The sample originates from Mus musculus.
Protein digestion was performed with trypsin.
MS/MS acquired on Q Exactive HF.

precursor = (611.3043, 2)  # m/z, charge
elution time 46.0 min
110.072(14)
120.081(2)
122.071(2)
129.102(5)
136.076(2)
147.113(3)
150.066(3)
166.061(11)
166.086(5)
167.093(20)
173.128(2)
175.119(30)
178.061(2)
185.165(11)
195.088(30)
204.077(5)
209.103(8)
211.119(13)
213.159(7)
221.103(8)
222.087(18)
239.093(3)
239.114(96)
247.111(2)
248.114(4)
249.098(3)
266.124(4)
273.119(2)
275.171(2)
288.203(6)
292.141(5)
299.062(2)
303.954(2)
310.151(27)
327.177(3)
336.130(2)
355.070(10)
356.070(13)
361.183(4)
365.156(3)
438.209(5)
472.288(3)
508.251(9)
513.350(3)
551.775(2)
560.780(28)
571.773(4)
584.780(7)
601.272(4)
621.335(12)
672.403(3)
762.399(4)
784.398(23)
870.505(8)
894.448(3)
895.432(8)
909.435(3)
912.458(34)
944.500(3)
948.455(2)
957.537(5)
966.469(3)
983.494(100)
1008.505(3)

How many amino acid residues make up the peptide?
It has 10 residues.

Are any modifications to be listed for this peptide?
No, none to report.

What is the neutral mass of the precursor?
1220.594 Da, the result of (m/z minus 1.00728) times 2.

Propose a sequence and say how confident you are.
THAQYLFADR, firm

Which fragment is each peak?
[(175.12, "y1 +R"), (361.18, "y3 +AD"), (508.25, "y4 +F"), (621.34, "y5 +L"), (784.40, "y6 +Y"), (912.46, "y7 +Q"), (983.49, "y8 +A"), (560.78, "y9^2 +H"), (239.11, "b2 +TH"), (310.15, "b3 +A"), (438.21, "b4 +Q"), (601.27, "b5 +Y"), (273.12, "y2-NH3"), (894.45, "y7-H2O"), (895.43, "y7-NH3"), (966.47, "y8-NH3"), (551.78, "y9-H2O^2"), (221.10, "b2-H2O"), (292.14, "b3-H2O"), (211.12, "a2"), (209.10, "internal-HA"), (110.07, "immonium H"), (120.08, "immonium F"), (136.08, "immonium Y")]
Likely interfering peptide: VIVM(+15.99)SATLDAGK, 2+, precursor 610.83. Ions: y1 147.11, b2 213.16, y3 275.17, y8 762.40, y9 909.44, y10 1008.51